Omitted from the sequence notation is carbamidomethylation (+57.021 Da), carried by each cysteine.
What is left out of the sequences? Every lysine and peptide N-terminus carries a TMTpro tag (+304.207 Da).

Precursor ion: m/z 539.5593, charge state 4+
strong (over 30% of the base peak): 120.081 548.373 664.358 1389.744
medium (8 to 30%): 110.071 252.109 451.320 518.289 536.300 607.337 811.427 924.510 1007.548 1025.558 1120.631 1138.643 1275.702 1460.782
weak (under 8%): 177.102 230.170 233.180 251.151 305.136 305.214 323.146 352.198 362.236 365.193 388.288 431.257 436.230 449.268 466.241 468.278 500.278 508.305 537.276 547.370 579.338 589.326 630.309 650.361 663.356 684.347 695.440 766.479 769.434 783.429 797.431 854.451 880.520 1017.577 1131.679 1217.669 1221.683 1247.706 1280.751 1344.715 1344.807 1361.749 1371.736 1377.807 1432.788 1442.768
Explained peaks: 451.320 -> y1; 548.373 -> y2; 695.440 -> y3; 766.479 -> y4; 880.520 -> y5; 1017.577 -> y6; 1344.807 -> y9; 362.236 -> b1; 449.268 -> b2; 536.300 -> b3; 607.337 -> b4; 664.358 -> b5; 811.427 -> b6; 924.510 -> b7; 1025.558 -> b8; 1138.643 -> b9; 1275.702 -> b10; 1389.744 -> b11; 1460.782 -> b12; 431.257 -> b2-H2O; 518.289 -> b3-H2O; 589.326 -> b4-H2O; 1007.548 -> b8-H2O; 1120.631 -> b9-H2O; 1371.736 -> b11-H2O; 1442.768 -> b12-H2O; 508.305 -> a3; 579.338 -> a4; 783.429 -> a6; 1247.706 -> a10; 1361.749 -> a11; 1432.788 -> a12; 251.151 -> int(LH); 252.109 -> int(HN); 323.146 -> int(HNA); 352.198 -> int(TLH); 365.193 -> int(LHN); 436.230 -> int(LHNA); 466.241 -> int(TLHN); 110.071 -> H immonium; 120.081 -> F immonium; 305.214 -> tag ion
Call: GSSAGFLTLHNAFPK 99%
Matched intensity: 90%
From protein: Voltage-dependent calcium channel gamma-8 subunit (Cacng8, Q8VHW5)
Residues whose order the peaks leave open: none

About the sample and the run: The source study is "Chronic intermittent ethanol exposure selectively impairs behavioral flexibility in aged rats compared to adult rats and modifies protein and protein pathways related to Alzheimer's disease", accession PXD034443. In terms of species, the sample is from Rattus norvegicus. Recorded for this sample: material: hippocampus; time: aged (70 weeks old at start); tmt mix: ethanol gavage and water gavage rats; fraction: 18. The digestion used trypsin. Source instrument: Q Exactive HF.